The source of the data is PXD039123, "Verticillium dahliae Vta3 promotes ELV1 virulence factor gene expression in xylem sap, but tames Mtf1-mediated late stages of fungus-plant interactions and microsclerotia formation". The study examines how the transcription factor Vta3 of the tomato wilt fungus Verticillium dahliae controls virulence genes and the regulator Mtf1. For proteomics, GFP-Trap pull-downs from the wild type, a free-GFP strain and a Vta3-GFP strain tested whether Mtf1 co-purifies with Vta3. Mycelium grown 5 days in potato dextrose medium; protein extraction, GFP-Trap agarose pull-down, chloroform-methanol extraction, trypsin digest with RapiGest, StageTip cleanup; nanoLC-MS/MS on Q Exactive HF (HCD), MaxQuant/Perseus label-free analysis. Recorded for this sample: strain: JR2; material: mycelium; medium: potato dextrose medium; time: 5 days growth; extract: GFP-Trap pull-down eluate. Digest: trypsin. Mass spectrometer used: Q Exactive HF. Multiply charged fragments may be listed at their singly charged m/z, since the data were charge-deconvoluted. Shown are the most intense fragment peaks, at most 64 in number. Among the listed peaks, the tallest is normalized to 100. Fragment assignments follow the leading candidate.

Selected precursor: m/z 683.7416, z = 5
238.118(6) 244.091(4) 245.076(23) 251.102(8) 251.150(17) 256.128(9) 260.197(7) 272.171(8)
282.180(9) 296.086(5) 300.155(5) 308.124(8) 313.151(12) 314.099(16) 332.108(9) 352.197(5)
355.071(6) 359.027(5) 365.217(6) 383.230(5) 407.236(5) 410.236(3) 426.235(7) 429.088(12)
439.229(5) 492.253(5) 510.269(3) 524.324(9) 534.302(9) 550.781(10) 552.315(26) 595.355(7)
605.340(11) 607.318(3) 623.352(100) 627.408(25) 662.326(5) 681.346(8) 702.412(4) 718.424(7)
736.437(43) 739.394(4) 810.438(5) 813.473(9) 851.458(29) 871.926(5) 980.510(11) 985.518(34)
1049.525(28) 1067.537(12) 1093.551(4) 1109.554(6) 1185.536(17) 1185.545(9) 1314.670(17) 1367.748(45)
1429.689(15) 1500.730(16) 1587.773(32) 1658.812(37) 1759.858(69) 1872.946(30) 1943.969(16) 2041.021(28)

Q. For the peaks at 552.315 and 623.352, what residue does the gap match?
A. The spacing of 71.037 matches alanine (A), whose residue mass is 71.037.

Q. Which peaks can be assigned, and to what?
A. 272.171 [y2], 627.408 [y5], 813.473 [y7], 407.236 [y7++], 985.518 [y9], 550.781 [y10++], 607.318 [y11++], 1314.670 [y12], 1429.689 [y13], 1500.730 [y14], 1587.773 [y15], 1658.812 [y16], 1759.858 [y17], 1872.946 [y18], 1943.969 [y19], 2041.021 [y20], 251.150 [b2], 352.197 [b3], 439.229 [b4], 552.315 [b5], 623.352 [b6], 736.437 [b7], 851.458 [b8], 426.235 [b8++], 980.510 [b9], 1067.537 [b10], 871.926 [y17-NH3++], 534.302 [b5-H2O], 605.340 [b6-H2O], 718.424 [b7-H2O], 1049.525 [b10-H2O], 595.355 [a6], 238.118 [internal SPA-H2O], 244.091 [internal GDA], 245.076 [internal DE], 251.102 [internal SY], 256.128 [internal SPA], 282.180 [internal PAI], 300.155 [internal AID], 308.124 [internal SYG], 313.151 [internal GSPA], 314.099 [internal DES-H2O], 332.108 [internal DES], 383.230 [internal PAIT]

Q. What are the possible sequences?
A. HLTSLAIDESYGSPAITASADTLDGDADKARPR (confidence 0.99)

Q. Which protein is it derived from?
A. Proteasome subunit beta (BJF96_g2146, A0A2J8CBR0), residues 98 to 130.

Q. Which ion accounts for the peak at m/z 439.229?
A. The peak at m/z 439.229 comes from b4, that is, the first 4 residues (HLTS), charge 1+.

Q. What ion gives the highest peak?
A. Identity of m/z 623.352: b6 - the first 6 residues (HLTSLA), charge 1+.